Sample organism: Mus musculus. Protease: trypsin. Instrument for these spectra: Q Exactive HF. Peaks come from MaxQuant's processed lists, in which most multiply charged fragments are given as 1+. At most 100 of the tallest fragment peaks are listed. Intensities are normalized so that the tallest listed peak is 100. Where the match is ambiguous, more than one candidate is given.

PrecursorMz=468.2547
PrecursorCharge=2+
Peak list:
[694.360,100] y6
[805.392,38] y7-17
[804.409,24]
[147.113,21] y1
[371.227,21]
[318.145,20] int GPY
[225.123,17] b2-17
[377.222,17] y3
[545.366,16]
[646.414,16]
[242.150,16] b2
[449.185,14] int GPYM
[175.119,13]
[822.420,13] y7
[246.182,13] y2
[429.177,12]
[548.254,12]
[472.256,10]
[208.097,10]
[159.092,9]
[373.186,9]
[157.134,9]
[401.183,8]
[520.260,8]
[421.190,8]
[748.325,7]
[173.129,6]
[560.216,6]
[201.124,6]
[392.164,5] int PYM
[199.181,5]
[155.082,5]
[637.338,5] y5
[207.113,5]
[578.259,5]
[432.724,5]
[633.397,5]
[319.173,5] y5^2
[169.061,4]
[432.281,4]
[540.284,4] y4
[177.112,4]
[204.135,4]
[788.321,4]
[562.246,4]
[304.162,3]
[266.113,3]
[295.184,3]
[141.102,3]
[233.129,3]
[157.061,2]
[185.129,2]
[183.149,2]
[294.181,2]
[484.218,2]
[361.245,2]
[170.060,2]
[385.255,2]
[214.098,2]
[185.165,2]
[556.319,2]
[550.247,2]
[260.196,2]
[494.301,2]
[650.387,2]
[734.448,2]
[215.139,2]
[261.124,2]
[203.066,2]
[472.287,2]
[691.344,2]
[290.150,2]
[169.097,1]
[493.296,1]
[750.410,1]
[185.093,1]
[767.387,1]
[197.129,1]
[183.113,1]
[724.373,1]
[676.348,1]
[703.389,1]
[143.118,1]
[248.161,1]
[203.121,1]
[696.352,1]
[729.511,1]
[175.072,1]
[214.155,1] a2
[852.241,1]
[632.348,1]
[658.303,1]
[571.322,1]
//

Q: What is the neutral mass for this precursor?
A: With 1.00728 as the proton mass, (m/z − 1.00728) × 2 = 934.495 Da.

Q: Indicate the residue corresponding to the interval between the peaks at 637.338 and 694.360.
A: Here the gap is 57.022, a match for glycine (G) with its residue mass of 57.021.

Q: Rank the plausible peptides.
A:
* LQGPYMVK: 99%